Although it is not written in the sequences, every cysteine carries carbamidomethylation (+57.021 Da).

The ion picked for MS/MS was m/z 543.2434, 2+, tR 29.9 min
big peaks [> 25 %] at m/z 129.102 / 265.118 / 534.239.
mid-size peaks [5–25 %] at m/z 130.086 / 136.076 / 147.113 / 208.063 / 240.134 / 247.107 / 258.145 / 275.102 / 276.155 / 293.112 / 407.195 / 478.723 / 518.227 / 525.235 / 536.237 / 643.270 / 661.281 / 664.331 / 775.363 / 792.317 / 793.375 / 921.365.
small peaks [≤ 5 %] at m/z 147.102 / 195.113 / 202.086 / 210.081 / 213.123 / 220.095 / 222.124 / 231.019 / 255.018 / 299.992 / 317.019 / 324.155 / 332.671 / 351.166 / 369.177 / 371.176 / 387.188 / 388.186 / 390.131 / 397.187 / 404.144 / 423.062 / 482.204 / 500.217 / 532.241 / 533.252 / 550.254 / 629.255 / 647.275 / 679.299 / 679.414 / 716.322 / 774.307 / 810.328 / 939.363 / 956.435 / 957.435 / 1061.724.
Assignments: 147.113 y(1), 276.155 y(2), 407.195 y(3), 536.237 y(4), 664.331 y(5), 332.671 y(5) 2+, 793.375 y(6), 397.187 y(6) 2+, 956.435 y(7), 478.723 y(7) 2+, 293.112 b(2), 550.254 b(4), 679.299 b(5), 810.328 b(6), 939.363 b(7), 129.102 y(1)-H2O, 130.086 y(1)-NH3, 258.145 y(2)-H2O, 518.227 y(4)-H2O, 324.155 y(5)-NH3 2+, 775.363 y(6)-H2O, 388.186 y(6)-H2O 2+, 275.102 b(2)-H2O, 404.144 b(3)-H2O, 532.241 b(4)-H2O, 661.281 b(5)-H2O, 792.317 b(6)-H2O, 921.365 b(7)-H2O, 265.118 a(2), 534.239 precursor-H2O 2+, 369.177 internal EKE-H2O, 387.188 internal EKE, 390.131 internal EME, 136.076 imm. Y, 957.435 y(7) isotope
Peptide call: EYEKEMEK (99%)
Mods: none
Precursor mass error: -2.2 ppm
Bonds covered: 7 of 7
Protein: ATP synthase peripheral stalk subunit d, mitochondrial (ATP5PD, O75947)
Position in protein: 114-121
Species: Homo sapiens
Neutral mass: 1084.472 Da
Stretches of unproven order: none

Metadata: Taxon: Homo sapiens. Fragmentation: HCD.